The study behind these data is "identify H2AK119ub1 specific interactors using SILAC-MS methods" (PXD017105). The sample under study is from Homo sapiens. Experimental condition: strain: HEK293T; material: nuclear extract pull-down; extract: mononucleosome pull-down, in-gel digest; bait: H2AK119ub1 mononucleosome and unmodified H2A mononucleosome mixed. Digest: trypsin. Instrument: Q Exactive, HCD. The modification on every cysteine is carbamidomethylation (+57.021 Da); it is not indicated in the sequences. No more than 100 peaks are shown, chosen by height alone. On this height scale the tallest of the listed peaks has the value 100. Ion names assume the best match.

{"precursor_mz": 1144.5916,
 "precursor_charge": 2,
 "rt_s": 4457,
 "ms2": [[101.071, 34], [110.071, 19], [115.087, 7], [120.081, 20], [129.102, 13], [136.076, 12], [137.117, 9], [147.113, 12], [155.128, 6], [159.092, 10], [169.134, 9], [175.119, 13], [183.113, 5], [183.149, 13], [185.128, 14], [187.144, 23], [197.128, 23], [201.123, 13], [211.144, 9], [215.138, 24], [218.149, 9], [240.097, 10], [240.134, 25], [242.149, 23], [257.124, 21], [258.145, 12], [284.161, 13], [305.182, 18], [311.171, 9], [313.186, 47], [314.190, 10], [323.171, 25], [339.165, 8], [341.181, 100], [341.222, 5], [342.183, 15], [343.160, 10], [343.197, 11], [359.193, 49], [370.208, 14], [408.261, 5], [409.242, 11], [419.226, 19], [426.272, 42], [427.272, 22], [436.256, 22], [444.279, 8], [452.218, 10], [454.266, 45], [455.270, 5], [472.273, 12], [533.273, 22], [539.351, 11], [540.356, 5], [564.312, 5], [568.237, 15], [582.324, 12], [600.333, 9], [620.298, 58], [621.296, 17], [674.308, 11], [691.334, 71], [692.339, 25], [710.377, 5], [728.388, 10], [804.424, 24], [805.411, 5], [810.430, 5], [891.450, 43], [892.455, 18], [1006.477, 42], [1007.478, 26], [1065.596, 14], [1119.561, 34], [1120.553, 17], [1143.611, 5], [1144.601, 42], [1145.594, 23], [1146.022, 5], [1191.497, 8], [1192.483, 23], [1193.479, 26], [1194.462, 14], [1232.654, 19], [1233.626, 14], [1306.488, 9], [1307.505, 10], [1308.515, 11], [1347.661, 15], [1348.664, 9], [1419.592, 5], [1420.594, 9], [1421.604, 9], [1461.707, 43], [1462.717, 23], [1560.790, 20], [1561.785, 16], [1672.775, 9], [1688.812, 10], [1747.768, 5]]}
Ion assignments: 147.113 = y1 +K; 218.149 = y2 +A; 305.182 = y3 +S; 419.226 = y4 +N; 533.273 = y5 +N; 620.298 = y6 +S; 691.334 = y7 +A; 804.424 = y8 +I; 891.450 = y9 +S; 1006.477 = y10 +D; 1119.561 = y11 +L; 1232.654 = y12 +L; 1347.661 = y13 +D; 1461.707 = y14 +N; 1560.790 = y15 +V; 1688.812 = y16 +Q; 258.145 = b3 +GSL; 359.193 = b4 +T; 472.273 = b5 +I; 600.333 = b6 +Q; 728.388 = b7 +Q; 129.102 = y1-H2O; 201.123 = y2-NH3; 674.308 = y7-NH3; 240.134 = b3-H2O; 341.181 = b4-H2O; 454.266 = b5-H2O; 582.324 = b6-H2O; 710.377 = b7-H2O; 810.430 = b8-NH3; 444.279 = a5; 185.128 = int. IA; 187.144 = int. LT-CO; 197.128 = int. LT-H2O; 215.138 = int. LT; 242.149 = int. IQ; 257.124 = int. QQ; 343.160 = int. NDL; 343.197 = int. TIQ; 370.208 = int. IQQ; 101.071 = immonium Q; 342.183 = b4-H2O isotope; 455.270 = b5-H2O isotope; 621.296 = y6 isotope; 692.339 = y7 isotope; 892.455 = y9 isotope; 1007.478 = y10 isotope; 1348.664 = y13 isotope; 1462.717 = y14 isotope; 1561.785 = y15 isotope
Candidate: GSLTIQQVNDLLDSIASNNSAK [high]
Molecular formula: C95H162N28O37; Mass error: +1.3 ppm; Protein: DNA ligase 4 (LIG4, P49917); Residues: 141-162; Species: Homo sapiens; Observed mass: 2287.169 Da; Stretches of unproven order: G1-L3